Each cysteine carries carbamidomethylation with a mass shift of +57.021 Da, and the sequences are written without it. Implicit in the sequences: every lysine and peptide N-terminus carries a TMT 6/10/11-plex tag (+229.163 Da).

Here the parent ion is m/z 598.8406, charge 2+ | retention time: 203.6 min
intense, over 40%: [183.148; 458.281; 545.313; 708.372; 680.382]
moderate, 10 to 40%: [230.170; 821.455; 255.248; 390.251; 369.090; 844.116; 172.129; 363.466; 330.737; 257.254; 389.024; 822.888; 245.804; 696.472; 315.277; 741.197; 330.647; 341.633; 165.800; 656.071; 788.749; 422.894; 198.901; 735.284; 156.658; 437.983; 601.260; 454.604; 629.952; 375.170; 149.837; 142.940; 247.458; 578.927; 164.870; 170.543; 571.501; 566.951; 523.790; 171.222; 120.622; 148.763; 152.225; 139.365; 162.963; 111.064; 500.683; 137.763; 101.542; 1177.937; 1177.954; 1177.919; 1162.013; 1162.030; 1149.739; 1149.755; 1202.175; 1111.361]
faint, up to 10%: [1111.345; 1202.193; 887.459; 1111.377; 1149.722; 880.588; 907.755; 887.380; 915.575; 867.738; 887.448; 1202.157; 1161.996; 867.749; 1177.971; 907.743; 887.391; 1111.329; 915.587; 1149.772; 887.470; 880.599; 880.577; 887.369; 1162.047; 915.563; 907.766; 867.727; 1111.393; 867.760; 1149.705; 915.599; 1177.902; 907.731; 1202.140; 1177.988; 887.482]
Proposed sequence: IDSYIPIF
Reliability: highly likely
Lower-ranked matches: nothing close
Mods: only the fixed ones
Elemental formula: C56[13C]4H90N9[15N]O15
Monoisotopic mass: 1195.6692 Da
Intensity explained: 19%
Bond coverage: 4 of 7
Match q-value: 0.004
Species: Mytilus galloprovincialis
Measured neutral mass: 1195.667 Da
Fragment matches:
458.281 b2
545.313 b3
708.372 b4
680.382 a4
230.170 cleaved tag
821.455 b5

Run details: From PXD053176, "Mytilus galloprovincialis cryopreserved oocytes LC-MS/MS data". Sample: Mytilus galloprovincialis. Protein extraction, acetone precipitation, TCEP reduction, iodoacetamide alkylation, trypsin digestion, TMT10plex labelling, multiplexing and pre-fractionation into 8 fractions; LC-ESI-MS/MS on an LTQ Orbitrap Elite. Sample details: material: oocytes; multiplexed conditions: seawater control, DMSO 1.5 M, ethylene glycol 1.5 M, each cryoprotectant with flash freezing or monitored slow freezing; fraction: 5. Enzyme used for proteolysis: trypsin. The spectra were recorded on LTQ Orbitrap Elite.